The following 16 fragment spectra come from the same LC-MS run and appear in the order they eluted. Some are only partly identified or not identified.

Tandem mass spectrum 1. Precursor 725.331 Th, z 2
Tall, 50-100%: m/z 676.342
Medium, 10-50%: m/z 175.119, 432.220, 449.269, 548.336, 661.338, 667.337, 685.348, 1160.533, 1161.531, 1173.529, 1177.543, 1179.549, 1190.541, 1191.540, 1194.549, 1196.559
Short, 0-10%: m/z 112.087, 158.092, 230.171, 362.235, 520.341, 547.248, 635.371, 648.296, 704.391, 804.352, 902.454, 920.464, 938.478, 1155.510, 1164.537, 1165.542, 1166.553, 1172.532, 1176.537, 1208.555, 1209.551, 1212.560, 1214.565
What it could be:
1) [TMTpro]-GSVSS[Phospho]TDQER (confidence 95%)
Matched intensity: 43%
Bond coverage: 8 of 9
Protein match: Probable E3 ubiquitin-protein ligase IRF2BPL (IRF2BPL, Q9H1B7)
Protein positions: 333-342
Precursor neutral mass: 1448.647 Da
Peaks accounted for:
175.119 → y1 +R
432.220 → y3 +QE
547.248 → y4 +D
648.296 → y5 +T
362.235 → b1 +[TMTpro]-G
449.269 → b2 +S
548.336 → b3 +V
635.371 → b4 +S
158.092 → y1-17
804.352 → y7-98
704.391 → b5-98
920.464 → b7-98
520.341 → a3
676.342 → prec-98^2+
112.087 → imm R-17

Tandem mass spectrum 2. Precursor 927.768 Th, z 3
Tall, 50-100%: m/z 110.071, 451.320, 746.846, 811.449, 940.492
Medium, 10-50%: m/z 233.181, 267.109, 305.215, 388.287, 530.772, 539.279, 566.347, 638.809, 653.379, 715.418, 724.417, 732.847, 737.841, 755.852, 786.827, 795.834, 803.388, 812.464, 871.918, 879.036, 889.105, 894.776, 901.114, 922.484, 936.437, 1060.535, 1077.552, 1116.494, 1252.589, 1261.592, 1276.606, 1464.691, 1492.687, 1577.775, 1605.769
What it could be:
1) [TMTpro]-QRGS[Phospho]ETDTDSEIHESASDK[TMTpro] at M+1 (confidence 80%)
2) [TMTpro]-QRGSET[Phospho]DTDSEIHESASDK[TMTpro] at M+1 (confidence 20%)
Protein match: Protein PRRC2C (PRRC2C, Q9Y520)
Protein positions: 1260-1278
Precursor neutral mass: 2780.282 Da (M+1 peak)
Peaks accounted for, taking the likeliest candidate:
451.320 → y1 +K[TMTpro]
566.347 → y2 +D
653.379 → y3 +S
724.417 → y4 +A
811.449 → y5 +S
940.492 → y6 +E
1077.552 → y7 +H
539.279 → y7^2+
795.834 → b11^2+
922.484 → y6-18
715.418 → b4-98
1060.535 → b7-98
530.772 → b7-98^2+
1276.606 → b9-98
638.809 → b9-98^2+
1492.687 → b11-98
746.846 → b11-98^2+
786.827 → b11-18^2+
1605.769 → b12-98
803.388 → b12-98^2+
871.918 → b13-98^2+
936.437 → b14-98^2+
1116.494 → b18-98^2+
894.776 → prec-98^3+
267.109 → internal HE
110.071 → imm H
305.215 → whole tag

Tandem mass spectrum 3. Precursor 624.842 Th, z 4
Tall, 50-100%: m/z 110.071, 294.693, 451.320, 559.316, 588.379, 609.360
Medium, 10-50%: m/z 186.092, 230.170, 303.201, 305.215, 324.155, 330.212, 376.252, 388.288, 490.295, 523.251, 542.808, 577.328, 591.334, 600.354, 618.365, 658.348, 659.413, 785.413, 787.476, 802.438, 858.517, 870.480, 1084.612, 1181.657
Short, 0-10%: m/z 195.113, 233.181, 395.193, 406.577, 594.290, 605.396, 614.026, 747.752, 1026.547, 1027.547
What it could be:
1) [TMTpro]-ANS[Phospho]PEK[TMTpro]PPEAGAAHK[TMTpro] (confidence 99%)
Matched intensity: 80%
Bond coverage: 10 of 14
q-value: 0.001
Protein match: Leucine-rich repeat and WD repeat-containing protein 1 (LRWD1, Q9UFC0)
Protein positions: 210-224
Precursor neutral mass: 2495.339 Da
Peaks accounted for:
451.320 → y1 +K[TMTpro]
588.379 → y2 +H
294.693 → y2^2+
659.413 → y3 +A
330.212 → y3^2+
787.476 → y5 +GA
858.517 → y6 +A
1084.612 → y8 +PE
542.808 → y8^2+
1181.657 → y9 +P
591.334 → y9^2+
614.026 → y12^3+ +PEK[TMTpro]
376.252 → b1 +[TMTpro]-A
490.295 → b2 +N
658.348 → b6^2+
559.316 → b3-98
785.413 → b5-98
609.360 → b6-98^2+
870.480 → b12-98^2+
600.354 → prec-98^4+
195.113 → internal PP
324.155 → internal PPE
395.193 → internal PPEA
523.251 → internal PPEAGA
110.071 → imm H
305.215 → whole tag

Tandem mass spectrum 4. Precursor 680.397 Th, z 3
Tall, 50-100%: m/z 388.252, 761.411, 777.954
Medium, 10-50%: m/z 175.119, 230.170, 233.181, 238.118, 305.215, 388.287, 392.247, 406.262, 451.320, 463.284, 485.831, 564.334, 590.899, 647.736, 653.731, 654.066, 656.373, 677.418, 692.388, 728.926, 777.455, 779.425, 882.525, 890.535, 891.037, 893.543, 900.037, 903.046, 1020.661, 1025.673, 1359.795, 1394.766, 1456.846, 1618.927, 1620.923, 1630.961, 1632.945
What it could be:
1) [TMTpro]-SATQS[Phospho]PISK[TMTpro]K[TMTpro] (confidence 99%)
Matched intensity: 28%
Bond coverage: 7 of 9
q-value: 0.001
Protein match: Myb-binding protein 1A (MYBBP1A, Q9BQG0)
Protein positions: 1159-1168
Precursor neutral mass: 2038.169 Da
Peaks accounted for:
451.320 → y1 +K[TMTpro]
485.831 → y3^2+ +SK[TMTpro]
590.899 → y5^2+ +PI
392.247 → b1 +[TMTpro]-S
463.284 → b2 +A
564.334 → b3 +T
692.388 → b4 +Q
761.411 → b5-98
647.736 → prec-98^3+
305.215 → whole tag

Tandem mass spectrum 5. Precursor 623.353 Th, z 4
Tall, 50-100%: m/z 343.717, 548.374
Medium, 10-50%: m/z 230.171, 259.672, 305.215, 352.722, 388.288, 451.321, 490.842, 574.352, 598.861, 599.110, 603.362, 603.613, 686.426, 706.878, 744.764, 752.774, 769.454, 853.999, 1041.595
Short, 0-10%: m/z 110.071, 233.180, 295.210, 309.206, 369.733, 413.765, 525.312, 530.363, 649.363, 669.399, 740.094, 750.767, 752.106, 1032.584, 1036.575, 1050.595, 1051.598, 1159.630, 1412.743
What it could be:
1) [TMTpro]-GRVS[Phospho]PAGGTLDDK[TMTpro]PK[TMTpro] (confidence 99%)
Matched intensity: 61%
Bond coverage: 6 of 14
Protein match: HMG box transcription factor BBX (BBX, Q8WY36)
Protein positions: 841-855
Precursor neutral mass: 2489.383 Da
Peaks accounted for:
451.321 → y1 +K[TMTpro]
548.374 → y2 +P
490.842 → y3^2+ +K[TMTpro]
853.999 → y11^2+
259.672 → b2^2+ +[TMTpro]-GR
309.206 → b3^2+ +V
530.363 → y2-18
686.426 → b4-98
343.717 → b4-98^2+
649.363 → b11-98^2+
1412.743 → b12-98
706.878 → b12-98^2+
598.861 → prec-98^4+
305.215 → whole tag
599.110 → prec-98^4+ M+1

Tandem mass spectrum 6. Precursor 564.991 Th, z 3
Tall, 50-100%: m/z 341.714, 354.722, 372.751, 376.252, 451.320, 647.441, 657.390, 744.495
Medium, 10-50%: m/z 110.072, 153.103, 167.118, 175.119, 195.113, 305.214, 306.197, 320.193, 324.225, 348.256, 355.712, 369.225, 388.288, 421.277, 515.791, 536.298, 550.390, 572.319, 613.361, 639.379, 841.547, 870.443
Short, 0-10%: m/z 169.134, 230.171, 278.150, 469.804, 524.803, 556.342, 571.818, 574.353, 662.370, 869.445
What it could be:
1) [TMTpro]-APTT[Phospho]PPPPVK[TMTpro] (confidence 98%)
Matched intensity: 61%
Bond coverage: 8 of 9
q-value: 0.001
Protein match: NCK-interacting protein with SH3 domain (NCKIPSD, Q9NZQ3)
Protein positions: 178-187
Precursor neutral mass: 1691.951 Da
Peaks accounted for:
451.320 → y1 +K[TMTpro]
550.390 → y2 +V
647.441 → y3 +P
324.225 → y3^2+
744.495 → y4 +P
372.751 → y4^2+
841.547 → y5 +P
421.277 → y5^2+
469.804 → y6^2+ +P
376.252 → b1 +[TMTpro]-A
574.353 → b3 +PT
556.342 → b3-18
657.390 → b4-98
348.256 → a1
167.118 → internal PP-28
195.113 → internal PP
305.214 → whole tag

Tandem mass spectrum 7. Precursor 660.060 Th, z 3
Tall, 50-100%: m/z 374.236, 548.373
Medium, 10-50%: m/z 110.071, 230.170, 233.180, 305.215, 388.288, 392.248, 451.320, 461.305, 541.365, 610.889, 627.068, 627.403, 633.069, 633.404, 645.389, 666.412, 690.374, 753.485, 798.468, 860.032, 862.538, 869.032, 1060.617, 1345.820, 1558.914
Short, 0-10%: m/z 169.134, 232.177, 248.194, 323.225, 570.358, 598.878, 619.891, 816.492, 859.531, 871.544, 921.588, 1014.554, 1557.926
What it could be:
1) [TMTpro]-S[Phospho]PVLDTK[TMTpro]PK[TMTpro] at M+1 (confidence 99%)
Matched intensity: 37%
Bond coverage: 5 of 8
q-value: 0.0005
Protein match: Chloride channel CLIC-like protein 1 (CLCC1, Q96S66)
Protein positions: 464-472
Precursor neutral mass: 1977.158 Da (M+1 peak)
Peaks accounted for:
451.320 → y1 +K[TMTpro]
548.373 → y2 +P
541.365 → y4^2+ +TK[TMTpro]
598.878 → y5^2+ +D
753.485 → y8^2+ +PVL
570.358 → b3-98
798.468 → b5-98
666.412 → b7-98^2+
627.068 → prec-98^3+
305.215 → whole tag
627.403 → prec-98^3+ M+1

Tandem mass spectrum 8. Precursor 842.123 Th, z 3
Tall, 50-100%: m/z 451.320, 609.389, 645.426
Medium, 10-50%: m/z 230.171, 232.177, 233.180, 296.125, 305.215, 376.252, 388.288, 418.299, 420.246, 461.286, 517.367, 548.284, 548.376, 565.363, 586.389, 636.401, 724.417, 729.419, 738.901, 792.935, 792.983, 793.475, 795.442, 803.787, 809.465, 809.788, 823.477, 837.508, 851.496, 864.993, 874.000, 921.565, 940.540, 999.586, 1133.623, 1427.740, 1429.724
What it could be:
1) [TMTpro]-DK[TMTpro]S[Phospho]PESQNLIDGTK[TMTpro] (confidence 98%)
Matched intensity: 36%
Bond coverage: 5 of 13
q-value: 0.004
Protein match: Zinc finger protein 532 (ZNF532, Q9HCE3)
Protein positions: 312-325
Precursor neutral mass: 2523.347 Da
Peaks accounted for:
451.320 → y1 +K[TMTpro]
609.389 → y3 +GT
724.417 → y4 +D
837.508 → y5 +I
420.246 → b1 +[TMTpro]-D
921.565 → b3-98
461.286 → b3-98^2+
738.901 → b8-98^2+
795.442 → b9-98^2+
809.465 → prec-98^3+
305.215 → whole tag

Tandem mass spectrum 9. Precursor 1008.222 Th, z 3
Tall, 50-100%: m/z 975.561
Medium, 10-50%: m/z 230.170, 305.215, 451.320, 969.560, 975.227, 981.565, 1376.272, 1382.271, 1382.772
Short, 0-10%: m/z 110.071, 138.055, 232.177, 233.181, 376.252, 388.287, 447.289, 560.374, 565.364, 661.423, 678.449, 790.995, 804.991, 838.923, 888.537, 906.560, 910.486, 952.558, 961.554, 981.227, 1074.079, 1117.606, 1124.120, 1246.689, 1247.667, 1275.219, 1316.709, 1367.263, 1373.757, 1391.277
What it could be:
1) [TMTpro]-AAITETQRK[TMTpro]PS[Phospho]EDEVLNK[TMTpro] at M+1 (confidence 70%)
2) [TMTpro]-AAITET[Phospho]QRK[TMTpro]PSEDEVLNK[TMTpro] at M+1 (confidence 20%)
3) [TMTpro]-AAIT[Phospho]ETQRK[TMTpro]PSEDEVLNK[TMTpro] at M+1 (confidence 10%)
Protein match: EH domain-binding protein 1 (EHBP1, Q8NDI1)
Protein positions: 1048-1065
Precursor neutral mass: 3021.644 Da (M+1 peak)
Peaks accounted for, taking the likeliest candidate:
451.320 → y1 +K[TMTpro]
565.364 → y2 +N
678.449 → y3 +L
906.560 → y5 +EV
376.252 → b1 +[TMTpro]-A
447.289 → b2 +A
560.374 → b3 +I
661.423 → b4 +T
1316.709 → y9-98
1074.079 → b14-98^2+
975.227 → prec-98^3+
305.215 → whole tag
975.561 → prec-98^3+ M+1

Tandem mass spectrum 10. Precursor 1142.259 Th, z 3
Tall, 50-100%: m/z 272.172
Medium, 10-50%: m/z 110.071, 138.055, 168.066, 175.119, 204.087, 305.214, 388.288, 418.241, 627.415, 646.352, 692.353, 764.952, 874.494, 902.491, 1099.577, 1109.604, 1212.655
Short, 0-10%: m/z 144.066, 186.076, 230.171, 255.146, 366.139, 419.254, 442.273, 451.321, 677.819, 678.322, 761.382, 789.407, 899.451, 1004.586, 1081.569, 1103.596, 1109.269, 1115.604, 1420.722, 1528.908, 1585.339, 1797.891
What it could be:
1) [TMTpro]-NSGEPLPPK[TMTpro]PGPGS[Phospho]PSHPGALDLDGVSR at M+1 (confidence 90%)
Matched intensity: 57%
Bond coverage: 11 of 27
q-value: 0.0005
Protein match: SH3 and PX domain-containing protein 2B (SH3PXD2B, A1X283)
Protein positions: 278-305
Precursor neutral mass: 3423.755 Da (M+1 peak)
Peaks accounted for:
175.119 → y1 +R
418.241 → y4 +GVS
646.352 → y6 +LD
761.382 → y7 +D
1099.577 → y11
1420.722 → y14 +PSH
419.254 → b1 +[TMTpro]-N
692.353 → b4 +SGE
789.407 → b5 +P
902.491 → b6 +L
1528.908 → b9 +PPK[TMTpro]
764.952 → b9^2+
1081.569 → y11-18
1797.891 → y19-98
899.451 → y19-98^2+
1115.604 → y20-98^2+
1212.655 → y22-98^2+
874.494 → a6
1109.269 → prec-98^3+
627.415 → internal PPK[TMTpro]
110.071 → imm H
305.214 → whole tag
1109.604 → prec-98^3+ M+1

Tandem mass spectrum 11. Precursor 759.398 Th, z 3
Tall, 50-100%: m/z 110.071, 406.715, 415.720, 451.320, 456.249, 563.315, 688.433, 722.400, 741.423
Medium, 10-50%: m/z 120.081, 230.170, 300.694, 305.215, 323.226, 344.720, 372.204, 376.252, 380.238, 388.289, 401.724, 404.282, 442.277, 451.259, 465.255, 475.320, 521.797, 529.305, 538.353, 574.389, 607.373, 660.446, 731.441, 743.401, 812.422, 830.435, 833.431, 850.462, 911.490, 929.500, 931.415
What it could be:
1) [TMTpro]-HSVDSVLTALQDS[Phospho]SK[TMTpro] at M+1 (confidence 90%)
2) [TMTpro]-HSVDSVLTALQDSS[Phospho]K[TMTpro] at M+1 (confidence 5%)
Matched intensity: 61%
Bond coverage: 8 of 14
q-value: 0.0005
Protein match: BEN domain-containing protein 3 (BEND3, Q5T5X7)
Protein positions: 42-56
Precursor neutral mass: 2275.172 Da (M+1 peak)
Peaks accounted for, taking the likeliest candidate:
451.320 → y1 +K[TMTpro]
538.353 → y2 +S
442.277 → b1 +[TMTpro]-H
529.305 → b2 +S
743.401 → b4 +VD
372.204 → b4^2+
830.435 → b5 +S
415.720 → b5^2+
929.500 → b6 +V
465.255 → b6^2+
521.797 → b7^2+ +L
607.373 → y3-98
722.400 → y4-98
850.462 → y5-98
931.415 → y5-17
812.422 → b5-18
406.715 → b5-18^2+
911.490 → b6-18
456.249 → b6-18^2+
563.315 → b8-18^2+
110.071 → imm H
305.215 → whole tag

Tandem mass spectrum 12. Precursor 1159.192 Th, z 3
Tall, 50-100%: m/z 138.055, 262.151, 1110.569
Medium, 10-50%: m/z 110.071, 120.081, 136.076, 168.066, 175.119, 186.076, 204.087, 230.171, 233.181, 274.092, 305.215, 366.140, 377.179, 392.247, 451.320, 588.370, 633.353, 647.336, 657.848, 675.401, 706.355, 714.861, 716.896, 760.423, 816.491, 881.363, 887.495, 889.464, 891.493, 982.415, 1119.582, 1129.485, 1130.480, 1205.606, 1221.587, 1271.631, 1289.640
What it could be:
1) [TMTpro]-SPVSFS[Phospho]PTDHSLSTSSGSSIFTPEYDDSR at M+1 (confidence 80%)
2) [TMTpro]-SPVSFSPTDHS[Phospho]LSTSSGSSIFTPEYDDSR at M+1 (confidence 5%)
Protein match: Mitogen-activated protein kinase kinase kinase 2 (MAP3K2, Q9Y2U5)
Protein positions: 297-325
Precursor neutral mass: 3474.554 Da (M+1 peak)
Peaks accounted for, taking the likeliest candidate:
175.119 → y1 +R
262.151 → y2 +S
377.179 → y3 +D
881.363 → y7
982.415 → y8 +T
1129.485 → y9 +F
392.247 → b1 +[TMTpro]-S
588.370 → b3 +PV
675.401 → b4 +S
891.493 → b6-98
714.861 → b11-98^2+
110.071 → imm H
120.081 → imm F
136.076 → imm Y
305.215 → whole tag
1130.480 → y9 M+1

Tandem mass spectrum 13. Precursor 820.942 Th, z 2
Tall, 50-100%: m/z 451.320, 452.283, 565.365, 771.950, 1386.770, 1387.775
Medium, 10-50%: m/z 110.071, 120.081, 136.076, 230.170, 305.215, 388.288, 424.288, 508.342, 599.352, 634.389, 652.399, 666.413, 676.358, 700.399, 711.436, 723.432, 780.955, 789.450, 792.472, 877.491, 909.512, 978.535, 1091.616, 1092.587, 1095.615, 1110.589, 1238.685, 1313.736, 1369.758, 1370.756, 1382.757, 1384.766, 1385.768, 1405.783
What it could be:
1) [TMTpro]-FLS[Phospho]WGTNK[TMTpro] (confidence 99%)
Matched intensity: 51%
Bond coverage: 6 of 7
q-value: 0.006
Precursor neutral mass: 1639.869 Da
Peaks accounted for:
451.320 → y1 +K[TMTpro]
666.413 → y3 +TN
723.432 → y4 +G
909.512 → y5 +W
452.283 → b1 +[TMTpro]-F
565.365 → b2 +L
1091.616 → y7-98
634.389 → b3-98
877.491 → b5-98
978.535 → b6-98
1092.587 → b7-98
424.288 → a1
771.950 → prec-98^2+
120.081 → imm F
305.215 → whole tag

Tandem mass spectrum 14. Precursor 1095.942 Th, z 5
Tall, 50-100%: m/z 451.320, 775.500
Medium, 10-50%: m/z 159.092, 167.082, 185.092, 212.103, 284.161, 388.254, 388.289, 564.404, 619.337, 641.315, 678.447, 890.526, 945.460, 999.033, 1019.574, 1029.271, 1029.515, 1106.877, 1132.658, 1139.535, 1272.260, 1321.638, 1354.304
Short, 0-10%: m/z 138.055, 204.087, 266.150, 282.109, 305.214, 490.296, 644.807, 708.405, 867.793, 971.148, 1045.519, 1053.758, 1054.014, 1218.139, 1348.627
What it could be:
1) [TMTpro]-GQEPNDTNQYLK[TMTpro]PPSRPS[Phospho]PDSSESDWETLDPSVLEDPNLK[TMTpro] at M+1 (confidence 40%)
2) [TMTpro]-GQEPNDTNQYLK[TMTpro]PPSRPSPDSSES[Phospho]DWETLDPSVLEDPNLK[TMTpro] at M+1 (confidence 10%)
3) [TMTpro]-GQEPNDTNQYLK[TMTpro]PPSRPSPDSS[Phospho]ESDWETLDPSVLEDPNLK[TMTpro] at M+1 (confidence 10%)
4) [TMTpro]-GQEPNDTNQYLK[TMTpro]PPSRPSPDS[Phospho]SESDWETLDPSVLEDPNLK[TMTpro] at M+1 (confidence 10%)
Precursor neutral mass: 5474.674 Da (M+1 peak)
Peaks accounted for, taking the likeliest candidate:
451.320 → y1 +K[TMTpro]
564.404 → y2 +L
678.447 → y3 +N
775.500 → y4 +P
388.254 → y4^2+
890.526 → y5 +D
1019.574 → y6 +E
1132.658 → y7 +L
708.405 → y10^2+ +PSV
490.296 → b2 +[TMTpro]-GQ
619.337 → b3 +E
945.460 → b6 +PND
999.033 → b12^2+
167.082 → internal PS-18
185.092 → internal PS
212.103 → internal PN
266.150 → internal PSV-18
284.161 → internal PSV
641.315 → internal PSVLED
159.092 → imm W
305.214 → whole tag

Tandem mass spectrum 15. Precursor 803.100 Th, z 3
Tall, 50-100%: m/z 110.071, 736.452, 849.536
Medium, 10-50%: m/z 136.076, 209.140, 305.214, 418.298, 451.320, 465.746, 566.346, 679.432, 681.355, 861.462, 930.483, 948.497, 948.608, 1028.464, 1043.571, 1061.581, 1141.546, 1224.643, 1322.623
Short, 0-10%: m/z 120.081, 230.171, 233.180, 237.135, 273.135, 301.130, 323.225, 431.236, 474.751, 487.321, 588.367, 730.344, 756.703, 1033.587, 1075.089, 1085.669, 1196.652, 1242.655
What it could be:
1) [TMTpro]-LSTS[Phospho]GESLYHVLGLDK[TMTpro] (confidence 75%)
2) [TMTpro]-LS[Phospho]TSGESLYHVLGLDK[TMTpro] (confidence 20%)
3) [TMTpro]-LST[Phospho]SGESLYHVLGLDK[TMTpro] (confidence 5%)
Protein match: DnaJ homolog subfamily C member 5 (DNAJC5, Q9H3Z4)
Protein positions: 9-24
Precursor neutral mass: 2406.278 Da
Peaks accounted for, taking the likeliest candidate:
451.320 → y1 +K[TMTpro]
566.346 → y2 +D
679.432 → y3 +L
736.452 → y4 +G
849.536 → y5 +L
948.608 → y6 +V
1085.669 → y7 +H
418.298 → b1 +[TMTpro]-L
1322.623 → b9
730.344 → b10^2+ +H
487.321 → b2-18
588.367 → b3-18
861.462 → b6-98
948.497 → b7-98
1028.464 → b7-18
1061.581 → b8-98
1141.546 → b8-18
1224.643 → b9-98
681.355 → b10-98^2+
209.140 → internal HV-28
237.135 → internal HV
273.135 → internal YH-28
301.130 → internal YH
110.071 → imm H
136.076 → imm Y
305.214 → whole tag

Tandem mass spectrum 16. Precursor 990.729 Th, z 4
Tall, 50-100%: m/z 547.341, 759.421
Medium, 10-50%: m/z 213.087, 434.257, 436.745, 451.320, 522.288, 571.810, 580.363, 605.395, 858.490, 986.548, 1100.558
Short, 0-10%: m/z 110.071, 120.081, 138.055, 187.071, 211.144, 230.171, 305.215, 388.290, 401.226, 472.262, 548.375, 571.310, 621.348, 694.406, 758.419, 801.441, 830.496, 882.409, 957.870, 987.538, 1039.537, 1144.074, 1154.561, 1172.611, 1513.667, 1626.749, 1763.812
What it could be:
1) [TMTpro]-ELPDVQGESDSISPLLLHLEDDDFS[Phospho]ENEK[TMTpro] at M+1 (confidence 99%)
Matched intensity: 75%
Bond coverage: 9 of 28
Protein match: MAX gene-associated protein (MGA, Q8IWI9)
Protein positions: 2886-2914
Precursor neutral mass: 3958.887 Da (M+1 peak)
Peaks accounted for:
451.320 → y1 +K[TMTpro]
580.363 → y2 +E
694.406 → y3 +N
434.257 → b1 +[TMTpro]-E
547.341 → b2 +L
759.421 → b4 +PD
858.490 → b5 +V
986.548 → b6 +Q
1172.611 → b8 +GE
1039.537 → y6-98
1154.561 → y7-98
1513.667 → y10-98
1626.749 → y11-98
1763.812 → y12-98
882.409 → y12-98^2+
1100.558 → y16-98^2+
1144.074 → y17-98^2+
830.496 → a5
187.071 → internal GE
211.144 → internal LP
213.087 → internal PD
110.071 → imm H
120.081 → imm F
305.215 → whole tag

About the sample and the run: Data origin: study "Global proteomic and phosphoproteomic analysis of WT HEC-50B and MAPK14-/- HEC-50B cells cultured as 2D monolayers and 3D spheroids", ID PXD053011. Source organism: Homo sapiens. Sample details: strain: HEC-50B; material: cells; time: 12 days culture; extract: phosphopeptides (Fe-NTA enrichment); mixed conditions: wild type and MAPK14 knockout, 2D monolayer and 3D spheroid; fraction: 3. The proteins were cleaved with trypsin. Acquisition details: instrument Orbitrap Exploris 480, fragmentation HCD.